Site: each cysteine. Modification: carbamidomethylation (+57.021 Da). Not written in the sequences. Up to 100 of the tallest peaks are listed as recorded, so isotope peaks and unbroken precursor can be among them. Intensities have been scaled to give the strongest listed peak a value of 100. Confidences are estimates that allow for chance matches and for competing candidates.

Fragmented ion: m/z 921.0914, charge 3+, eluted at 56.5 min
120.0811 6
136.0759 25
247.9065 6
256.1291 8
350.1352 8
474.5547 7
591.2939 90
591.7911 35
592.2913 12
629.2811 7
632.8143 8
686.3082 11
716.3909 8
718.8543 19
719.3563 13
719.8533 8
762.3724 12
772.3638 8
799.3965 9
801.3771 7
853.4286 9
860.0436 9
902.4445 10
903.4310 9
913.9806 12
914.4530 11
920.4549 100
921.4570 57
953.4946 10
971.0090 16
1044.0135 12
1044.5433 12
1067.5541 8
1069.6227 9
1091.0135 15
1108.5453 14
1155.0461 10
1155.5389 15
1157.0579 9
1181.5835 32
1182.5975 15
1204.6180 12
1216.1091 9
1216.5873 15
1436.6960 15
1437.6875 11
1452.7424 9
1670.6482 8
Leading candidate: NSNMSDEFISLSPGTPPSTLSSSSYR (confidence 0.60); another sequence or form (confidence 0.40)
Peak identities:
120.0811	F immonium
136.0759	Y immonium
256.1291	internal-PGT
591.2939	y(11)++
591.7911	y(11)++ 13C
592.2913	y(11)++ 13C2
632.8143	y(12)-H2O++
686.3082	y(6)
718.8543	y(14)++
719.3563	y(14)++ 13C
719.8533	y(14)++ 13C2
762.3724	y(15)++
799.3965	y(7)
853.4286	y(17)-H2O++
1181.5835	y(11)
1436.6960	y(14)
1437.6875	y(14) 13C

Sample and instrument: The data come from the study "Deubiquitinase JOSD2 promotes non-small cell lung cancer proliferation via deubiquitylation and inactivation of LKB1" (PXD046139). Sample source (organism): Homo sapiens. Sample details: material: cell lysate affinity pull-down. Cleavage enzyme: trypsin. Instrument and fragmentation method: Q Exactive Plus, HCD.